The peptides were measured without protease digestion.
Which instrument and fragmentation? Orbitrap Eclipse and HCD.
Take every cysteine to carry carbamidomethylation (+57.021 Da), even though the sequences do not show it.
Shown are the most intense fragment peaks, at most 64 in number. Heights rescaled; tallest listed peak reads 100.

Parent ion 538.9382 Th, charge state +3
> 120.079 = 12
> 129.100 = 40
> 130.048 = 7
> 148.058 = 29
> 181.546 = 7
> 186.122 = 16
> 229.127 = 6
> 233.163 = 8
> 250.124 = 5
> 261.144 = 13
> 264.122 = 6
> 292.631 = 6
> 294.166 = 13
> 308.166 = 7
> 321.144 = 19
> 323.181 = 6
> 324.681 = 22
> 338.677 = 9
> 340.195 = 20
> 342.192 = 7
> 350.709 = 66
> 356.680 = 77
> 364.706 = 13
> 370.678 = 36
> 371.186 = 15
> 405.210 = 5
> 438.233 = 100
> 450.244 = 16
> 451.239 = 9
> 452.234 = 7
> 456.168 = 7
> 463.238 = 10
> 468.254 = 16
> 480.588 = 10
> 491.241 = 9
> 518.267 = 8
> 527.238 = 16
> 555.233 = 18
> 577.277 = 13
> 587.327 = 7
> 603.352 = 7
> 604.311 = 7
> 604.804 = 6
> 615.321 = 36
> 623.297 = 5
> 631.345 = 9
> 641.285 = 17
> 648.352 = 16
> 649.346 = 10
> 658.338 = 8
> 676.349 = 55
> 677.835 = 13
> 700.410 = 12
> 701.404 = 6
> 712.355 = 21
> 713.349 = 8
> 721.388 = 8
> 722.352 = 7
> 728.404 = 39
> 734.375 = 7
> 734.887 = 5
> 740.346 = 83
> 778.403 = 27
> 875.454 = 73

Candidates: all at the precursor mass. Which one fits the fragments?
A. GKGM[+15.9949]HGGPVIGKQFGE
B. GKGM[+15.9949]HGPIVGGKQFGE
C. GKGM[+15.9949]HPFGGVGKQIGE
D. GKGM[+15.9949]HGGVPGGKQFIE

GKGM[+15.9949]HGGVPGGKQFIE, labeled D. Matches (b and y ions) = 9 for A, 7 for B, 6 for C and 17 for D.

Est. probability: 98%
Peaks accounted for: y1 = 148.058, y2 = 261.144, y6 = 721.388, y7 = 778.403, y8 = 875.454, y8 2+ = 438.233, b2 = 186.122, b5 = 527.238, b5 2+ = 264.122, b6 2+ = 292.631, b7 = 641.285, b7 2+ = 321.144, b8 = 740.346, b8 2+ = 370.678, b13 2+ = 604.311, b14 2+ = 677.835, b15 2+ = 734.375, y1-H2O = 130.048, y4-H2O = 518.267, y12-NH3 2+ = 604.804, b5-CH4SO = 463.238, b8-CH4SO = 676.349, b8-H2O = 722.352, a8 = 712.355, int(PGGK) = 340.195, int(PGGKQ) = 468.254, int(PGGKQF) = 615.321, imm F = 120.079